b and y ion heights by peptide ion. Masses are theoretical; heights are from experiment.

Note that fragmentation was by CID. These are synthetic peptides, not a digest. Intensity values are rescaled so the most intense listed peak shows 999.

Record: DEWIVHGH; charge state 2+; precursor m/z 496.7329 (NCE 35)
156.077	60	y1
213.098	180	y2
245.077	270	b2
350.157	390	y3
374.698	939	y6++
419.198	40	b7++
431.156	749	b3
439.219	120	y7++
449.226	999	y4
544.240	270	b4
562.310	869	y5
643.309	90	b5
748.389	659	y6
780.367	80	b6
837.389	50	b7

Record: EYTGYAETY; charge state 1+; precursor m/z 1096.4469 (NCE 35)
394.161	20	b3
412.171	10	y3
451.182	10	b4
483.209	20	y4
614.246	130	b5
646.272	30	y5
685.283	200	b6
703.293	50	y6
804.341	210	y7
814.325	330	b7
915.373	999	b8

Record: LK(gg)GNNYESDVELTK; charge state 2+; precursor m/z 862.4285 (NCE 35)
248.160	20	y2
356.229	160	b2
361.245	90	y3
413.251	40	b3
490.287	120	y4
510.741	20	b8++
527.294	30	b4
589.356	180	y5
641.337	50	b5
682.310	20	b11++
704.383	80	y6
738.852	10	b12++
789.376	40	b13++
791.415	220	y7
804.400	130	b6
805.886	609	y13++
920.457	250	y8
933.442	100	b7
1020.474	30	b8
1083.520	220	y9
1135.501	110	b9
1197.563	120	y10
1234.570	100	b10
1311.606	100	y11
1363.612	90	b11
1368.628	999	y12
1476.697	90	b12
1577.744	40	b13

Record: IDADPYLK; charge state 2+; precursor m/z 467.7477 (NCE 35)
147.113	30	y1
229.118	470	b2
260.197	20	y2
300.155	80	b3
411.206	10	y7++
415.182	200	b4
423.260	10	y3
520.313	410	y4
635.340	160	y5
675.298	10	b6
706.377	999	y6
788.383	70	b7
821.404	250	y7

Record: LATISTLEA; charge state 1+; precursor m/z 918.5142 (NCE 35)
399.260	73	b4
486.292	97	b5
520.261	171	y5
587.340	268	b6
633.345	122	y6
700.424	707	b7
734.393	146	y7
805.430	49	y8
829.467	999	b8

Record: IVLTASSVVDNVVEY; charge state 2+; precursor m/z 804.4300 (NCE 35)
311.124	187	y2
326.244	62	b3
410.192	125	y3
427.292	187	b4
498.329	312	b5
509.261	125	y4
585.361	250	b6
623.304	562	y5
672.393	187	b7
738.330	500	y6
771.461	999	b8
837.399	500	y7
870.529	312	b9
936.467	187	y8
985.556	125	b10
1023.499	250	y9
1099.599	125	b11
1110.531	999	y10
1181.568	125	y11
1198.668	437	b12
1282.616	125	y12
1297.736	562	b13
1426.779	187	b14

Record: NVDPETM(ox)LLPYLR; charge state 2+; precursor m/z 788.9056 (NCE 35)
329.146	50	b3
451.266	20	y3
548.319	999	y4
624.836	490	y10++
656.289	20	b6
661.403	120	y5
682.350	290	y11++
731.884	10	y12++
774.487	50	y6
803.324	20	b7
916.408	80	b8
921.523	40	y7
1022.570	50	y8
1029.492	529	b9
1248.666	260	y10
1289.608	10	b11
1363.693	140	y11
1402.692	30	b12